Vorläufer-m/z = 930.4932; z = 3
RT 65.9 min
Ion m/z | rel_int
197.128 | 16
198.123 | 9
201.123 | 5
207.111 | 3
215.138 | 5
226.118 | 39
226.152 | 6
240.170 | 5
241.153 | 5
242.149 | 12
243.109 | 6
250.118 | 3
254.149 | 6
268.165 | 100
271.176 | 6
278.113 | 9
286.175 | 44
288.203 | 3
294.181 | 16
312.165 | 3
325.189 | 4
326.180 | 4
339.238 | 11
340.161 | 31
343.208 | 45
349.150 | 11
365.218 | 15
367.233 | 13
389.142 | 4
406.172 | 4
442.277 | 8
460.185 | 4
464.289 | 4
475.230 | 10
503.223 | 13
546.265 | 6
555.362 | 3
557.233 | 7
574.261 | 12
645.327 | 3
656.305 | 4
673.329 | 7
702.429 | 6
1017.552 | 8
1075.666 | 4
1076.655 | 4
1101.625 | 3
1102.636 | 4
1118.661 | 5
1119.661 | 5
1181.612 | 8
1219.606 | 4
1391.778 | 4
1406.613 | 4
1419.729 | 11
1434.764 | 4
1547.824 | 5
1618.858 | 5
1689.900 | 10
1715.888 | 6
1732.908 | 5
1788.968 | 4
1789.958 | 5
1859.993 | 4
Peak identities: none
Call: none found

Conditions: The protease used was trypsin. Fragmentation: HCD.